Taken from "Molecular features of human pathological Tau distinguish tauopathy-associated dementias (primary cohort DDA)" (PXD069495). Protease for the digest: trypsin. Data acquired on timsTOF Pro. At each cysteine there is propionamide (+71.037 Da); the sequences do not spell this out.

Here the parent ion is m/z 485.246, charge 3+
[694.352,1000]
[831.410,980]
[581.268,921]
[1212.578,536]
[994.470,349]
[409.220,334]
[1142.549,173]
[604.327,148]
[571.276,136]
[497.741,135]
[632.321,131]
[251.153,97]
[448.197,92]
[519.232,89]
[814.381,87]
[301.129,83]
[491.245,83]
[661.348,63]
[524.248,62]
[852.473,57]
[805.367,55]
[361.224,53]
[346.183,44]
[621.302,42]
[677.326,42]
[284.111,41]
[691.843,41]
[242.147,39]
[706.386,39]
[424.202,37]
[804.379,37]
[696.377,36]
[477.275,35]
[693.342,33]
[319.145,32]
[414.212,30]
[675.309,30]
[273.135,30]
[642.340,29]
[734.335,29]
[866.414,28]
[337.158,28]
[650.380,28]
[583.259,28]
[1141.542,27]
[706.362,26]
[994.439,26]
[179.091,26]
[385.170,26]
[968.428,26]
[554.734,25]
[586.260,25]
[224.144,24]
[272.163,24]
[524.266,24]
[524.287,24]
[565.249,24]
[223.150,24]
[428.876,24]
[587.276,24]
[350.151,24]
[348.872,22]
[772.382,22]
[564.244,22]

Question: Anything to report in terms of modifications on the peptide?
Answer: None.

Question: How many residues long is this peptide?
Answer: 13 residues in total.

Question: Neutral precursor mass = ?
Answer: Subtract 1.00728 from the m/z and multiply the result by 3: 1452.716 Da.

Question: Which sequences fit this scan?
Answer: AGIAFYHLGDYAR
Conf.: 99%
Runners-up: none close

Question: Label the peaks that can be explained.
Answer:
y3 +YAR 409.220
y4 +D 524.248
y5 +G 581.268
y6 +L 694.352
y7 +H 831.410
y8 +Y 994.470
y8^2 497.741
y9 +F 1141.542
y9^2 571.276
y10 +A 1212.578
y12^2 +GI 691.843
b3 +AGI 242.147
y5-NH3 564.244
y6-NH3 677.326
y7-NH3 814.381
internal YH-CO 273.135
internal YH 301.129
internal YHL 414.212
internal FYH 448.197
internal AFYH 519.232

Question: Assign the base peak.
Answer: That peak, m/z 694.352, is y6: the last 6 residues (LGDYAR), charge 1+.

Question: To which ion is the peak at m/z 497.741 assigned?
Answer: Assignment for m/z 497.741: y8^2, i.e. the last 8 residues (YHLGDYAR), charge 2+.

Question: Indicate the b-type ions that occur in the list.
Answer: b3.